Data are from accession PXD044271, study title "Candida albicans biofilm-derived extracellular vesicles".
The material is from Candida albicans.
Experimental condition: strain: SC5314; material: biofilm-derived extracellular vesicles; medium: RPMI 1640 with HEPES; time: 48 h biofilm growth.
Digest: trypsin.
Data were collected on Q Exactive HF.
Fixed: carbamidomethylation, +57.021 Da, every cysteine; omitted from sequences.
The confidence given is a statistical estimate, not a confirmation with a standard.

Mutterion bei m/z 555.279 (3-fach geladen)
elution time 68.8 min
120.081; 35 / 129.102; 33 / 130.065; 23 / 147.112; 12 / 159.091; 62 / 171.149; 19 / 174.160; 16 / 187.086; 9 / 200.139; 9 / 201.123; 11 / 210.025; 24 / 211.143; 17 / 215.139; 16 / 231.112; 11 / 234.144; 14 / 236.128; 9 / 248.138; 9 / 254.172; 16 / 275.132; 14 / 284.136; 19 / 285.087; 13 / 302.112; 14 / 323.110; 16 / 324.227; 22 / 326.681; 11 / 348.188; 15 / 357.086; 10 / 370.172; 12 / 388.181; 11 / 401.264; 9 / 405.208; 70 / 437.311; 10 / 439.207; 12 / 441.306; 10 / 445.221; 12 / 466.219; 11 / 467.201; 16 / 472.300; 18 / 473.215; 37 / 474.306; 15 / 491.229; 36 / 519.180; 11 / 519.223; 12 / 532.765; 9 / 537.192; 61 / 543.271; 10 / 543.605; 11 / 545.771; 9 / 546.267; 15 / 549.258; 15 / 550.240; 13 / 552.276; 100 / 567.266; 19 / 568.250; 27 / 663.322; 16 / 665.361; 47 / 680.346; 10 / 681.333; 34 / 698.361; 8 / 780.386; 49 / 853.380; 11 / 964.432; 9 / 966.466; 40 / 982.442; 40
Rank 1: QFAHTLWDLFGNSK - confident
Modified residues: none
Explained intensity: 56%
Backbone bonds with an ion: 8 of 13
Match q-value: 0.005
From protein: Chitinase 3 (CHT3, P40954)
Residues: 122-135
Species: Candida albicans
Residues whose order the peaks leave open: Q1-L6
Ions assigned: imm(F) = 120.081 | y1-H2O = 129.102 | y1 = 147.112 | imm(W) = 159.091 | internal TL = 215.139 | y2 = 234.144 | a2 = 248.138 | b5-H2O++ = 284.136 | internal WD = 302.112 | y3 = 348.188 | y4-NH3 = 388.181 | y4 = 405.208 | b4-H2O = 466.219 | b4-NH3 = 467.201 | b8-H2O++ = 491.229 | y5 = 552.276 | b5-H2O = 567.266 | b5-NH3 = 568.250 | y6 = 665.361 | b6-H2O = 680.346 | b6-NH3 = 681.333 | b6 = 698.361 | y7 = 780.386 | y8 = 966.466 | b8-NH3 = 982.442